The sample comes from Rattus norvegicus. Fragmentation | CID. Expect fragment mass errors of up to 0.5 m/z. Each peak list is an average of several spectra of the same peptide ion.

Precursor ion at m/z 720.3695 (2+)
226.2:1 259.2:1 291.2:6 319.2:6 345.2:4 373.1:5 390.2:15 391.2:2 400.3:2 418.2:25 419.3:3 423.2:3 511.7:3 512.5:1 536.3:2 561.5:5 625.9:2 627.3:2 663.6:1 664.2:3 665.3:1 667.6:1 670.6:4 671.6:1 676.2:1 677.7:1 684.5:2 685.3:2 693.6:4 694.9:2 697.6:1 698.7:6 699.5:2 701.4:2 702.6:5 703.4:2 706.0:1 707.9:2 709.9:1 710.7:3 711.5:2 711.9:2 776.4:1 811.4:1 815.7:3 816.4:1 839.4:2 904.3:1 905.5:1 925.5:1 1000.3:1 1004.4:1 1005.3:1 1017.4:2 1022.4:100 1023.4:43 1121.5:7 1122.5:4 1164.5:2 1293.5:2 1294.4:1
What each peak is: 423.2 y3+ +FEK; 536.3 y4+ +L; 664.2 y5+ +Q; 1022.4 y8+ +PNF; 511.7 y8++; 1121.5 y9+ +V; 561.5 y9++; 319.2 b4+; 418.2 b5+ +V; 291.2 a4+; 390.2 a5+; 419.3 b5+ 13C; 665.3 y5+ 13C; 1023.4 y8+ 13C; 1122.5 y9+ 13C
Matches:
* GGGFVPNFQLFEK (99%)
Calculated mass: 1438.7245 Da | Backbone bonds with an ion: 5 of 12